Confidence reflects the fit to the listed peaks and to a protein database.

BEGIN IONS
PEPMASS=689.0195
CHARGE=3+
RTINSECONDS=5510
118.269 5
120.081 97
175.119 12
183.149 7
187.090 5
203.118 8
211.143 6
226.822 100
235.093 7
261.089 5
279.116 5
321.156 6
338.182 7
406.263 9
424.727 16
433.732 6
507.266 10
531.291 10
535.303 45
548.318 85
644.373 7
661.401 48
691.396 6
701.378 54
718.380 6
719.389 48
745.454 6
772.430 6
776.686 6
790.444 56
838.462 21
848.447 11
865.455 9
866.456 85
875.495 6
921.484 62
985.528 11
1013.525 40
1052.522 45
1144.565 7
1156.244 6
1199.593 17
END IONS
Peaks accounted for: 120.081 immonium F, 175.119 y1, 183.149 internal-LP-28, 211.143 internal-LP, 261.089 internal-ME, 279.116 internal-FM, 321.156 y2-17, 338.182 y2, 406.263 b1, 531.291 y4-17, 535.303 b2, 548.318 y4, 644.373 y5-17, 661.401 y5, 691.396 a4, 701.378 b4-18, 719.389 b4, 772.430 y6-18, 790.444 y6, 838.462 a5, 848.447 b5-18, 866.456 b5, 921.484 y7, 985.528 a6, 1013.525 b6, 1052.522 y8, 1144.565 b7, 1199.593 y9
Suggested sequence: (+304.21)-TEPSFFMMELPIYR [high, 99%]
Mods: a TMTpro tag on the N-terminus
Elemental formula: C90[13C]7H146N18[15N]2O25S2
Calculated monoisotopic mass: 2064.0385 Da
Precursor mass error: -0.9 ppm
Explained intensity: 81%
Cleavages seen: 11 of 13
Protein's organism: Bdellovibrio bacteriovorus
Observed mass: 2064.037 Da

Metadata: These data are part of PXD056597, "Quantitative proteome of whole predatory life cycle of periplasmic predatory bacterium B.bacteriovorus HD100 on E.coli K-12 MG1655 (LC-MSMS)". The sample was prepared from Bdellovibrio bacteriovorus HD100. Sample conditions: strain: HD100 and K-12 MG1655; material: cell pellet; genotype: wild type; medium: Ca/HEPES buffer. The digesting enzyme was trypsin. Instrument used: Orbitrap Fusion Lumos.